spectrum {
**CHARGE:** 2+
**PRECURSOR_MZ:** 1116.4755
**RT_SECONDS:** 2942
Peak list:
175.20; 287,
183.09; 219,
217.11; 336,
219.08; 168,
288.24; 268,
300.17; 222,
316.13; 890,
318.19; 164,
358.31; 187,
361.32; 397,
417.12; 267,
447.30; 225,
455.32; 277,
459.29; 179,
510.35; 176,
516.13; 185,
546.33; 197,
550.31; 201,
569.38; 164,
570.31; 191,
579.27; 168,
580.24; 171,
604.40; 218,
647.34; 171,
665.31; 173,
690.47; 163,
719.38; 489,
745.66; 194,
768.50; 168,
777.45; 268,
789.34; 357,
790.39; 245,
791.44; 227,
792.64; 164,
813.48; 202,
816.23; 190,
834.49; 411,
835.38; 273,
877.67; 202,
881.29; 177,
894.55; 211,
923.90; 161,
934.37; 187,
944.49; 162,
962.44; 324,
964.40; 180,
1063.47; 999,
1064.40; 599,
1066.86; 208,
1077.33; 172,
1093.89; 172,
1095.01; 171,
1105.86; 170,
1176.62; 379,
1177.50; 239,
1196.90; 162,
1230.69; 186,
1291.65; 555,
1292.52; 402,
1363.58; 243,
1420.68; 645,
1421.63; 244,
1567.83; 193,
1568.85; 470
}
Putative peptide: TDVMSMFEDLTQDDQDSVR
Match probability: 0.99
Elemental formula: C90H142N24O38S2; Precursor error: +0.3 ppm; Explained intensity: 52%; Backbone bonds with an ion: 14 of 18; Observed mass: 2230.936 Da
Peaks accounted for:
mz,ion
175.20,y1
361.32,y3
604.40,y5
719.38,y6
834.49,y7
962.44,y8
1063.47,y9
1176.62,y10
1291.65,y11
1420.68,y12
1567.83,y13
217.11,b2
316.13,b3
447.30,b4
665.31,b6
459.29,y4-NH3
944.49,y8-H2O
647.34,b6-H2O
288.24,a3
835.38,y7 isotope
1064.40,y9 isotope
1177.50,y10 isotope
1292.52,y11 isotope
1421.63,y12 isotope

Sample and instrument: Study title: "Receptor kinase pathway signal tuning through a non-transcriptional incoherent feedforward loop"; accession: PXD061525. Source organism: Arabidopsis thaliana. The study asks how CLE45 peptide signalling through the receptor kinase BAM3 regulates its downstream effector MAKR5 in Arabidopsis vascular development. MAKR5-GFP was immunoprecipitated from wild-type or bam3-2 backgrounds after mock or CLE45 treatment in three experiments (roots, seedlings, VISUAL-assay cotyledons). Interactors and MAKR5 phosphorylation were analysed by LC-MS/MS. Sample details: treatment: mock; material: seedlings; time: 2 h treatment; extract: anti-GFP immunoprecipitate, MAKR5 gel band 60-100 kDa. Digested with trypsin. MS instrument: Orbitrap Fusion. Low-resolution MS/MS; allow 0.5 m/z on fragment masses.